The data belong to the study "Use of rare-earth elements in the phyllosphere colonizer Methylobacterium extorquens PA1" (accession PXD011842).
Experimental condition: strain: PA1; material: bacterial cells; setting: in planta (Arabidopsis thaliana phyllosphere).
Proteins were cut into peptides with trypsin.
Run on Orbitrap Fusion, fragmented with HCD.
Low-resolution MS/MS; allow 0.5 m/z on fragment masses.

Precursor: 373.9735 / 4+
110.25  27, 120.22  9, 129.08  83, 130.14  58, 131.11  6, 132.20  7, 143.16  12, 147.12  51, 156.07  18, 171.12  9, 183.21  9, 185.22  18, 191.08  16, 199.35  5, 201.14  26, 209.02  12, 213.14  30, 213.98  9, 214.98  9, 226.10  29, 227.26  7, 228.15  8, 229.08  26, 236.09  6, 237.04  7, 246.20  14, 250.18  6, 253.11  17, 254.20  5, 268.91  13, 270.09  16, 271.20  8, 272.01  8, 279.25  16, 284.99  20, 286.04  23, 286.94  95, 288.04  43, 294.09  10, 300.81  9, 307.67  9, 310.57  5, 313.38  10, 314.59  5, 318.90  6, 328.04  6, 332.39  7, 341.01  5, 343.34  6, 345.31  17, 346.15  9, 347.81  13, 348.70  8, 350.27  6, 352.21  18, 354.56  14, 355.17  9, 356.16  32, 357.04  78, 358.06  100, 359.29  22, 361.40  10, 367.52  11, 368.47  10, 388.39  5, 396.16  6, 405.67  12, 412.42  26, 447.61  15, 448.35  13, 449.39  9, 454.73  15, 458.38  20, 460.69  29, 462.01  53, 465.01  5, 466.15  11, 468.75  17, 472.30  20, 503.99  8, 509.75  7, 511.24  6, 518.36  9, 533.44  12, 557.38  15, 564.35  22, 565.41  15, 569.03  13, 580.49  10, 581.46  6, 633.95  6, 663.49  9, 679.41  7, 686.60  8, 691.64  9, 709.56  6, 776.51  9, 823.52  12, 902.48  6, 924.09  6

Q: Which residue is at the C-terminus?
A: The residue is lysine (K).

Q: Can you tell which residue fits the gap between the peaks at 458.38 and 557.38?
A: Delta = 99.00; match: valine (V) (residue mass 99.07).

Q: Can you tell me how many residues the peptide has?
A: Residue count: 13.

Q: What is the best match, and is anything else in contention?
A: LDKDLVDHVIVVK
Posterior probability: 0.99
Alternatives: -

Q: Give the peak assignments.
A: 129.08 = y1-H2O, 147.12 = y1, 201.14 = a2, 228.15 = y2-H2O, 229.08 = b2, 246.20 = y2, 279.25 = y5^2, 345.31 = y3, 347.81 = y6^2, 458.38 = y4, 468.75 = b8^2, 472.30 = b4, 511.24 = y9^2, 518.36 = b9^2, 557.38 = y5, 569.03 = y10^2

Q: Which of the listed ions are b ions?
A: b2, b4, b8 and b9.

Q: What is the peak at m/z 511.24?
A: m/z 511.24 corresponds to y9^2, i.e. the last 9 residues (LVDHVIVVK), charge 2+.

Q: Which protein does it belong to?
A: Acetyl-coenzyme A synthetase (acsA, A9W5V0), residues 208 to 220.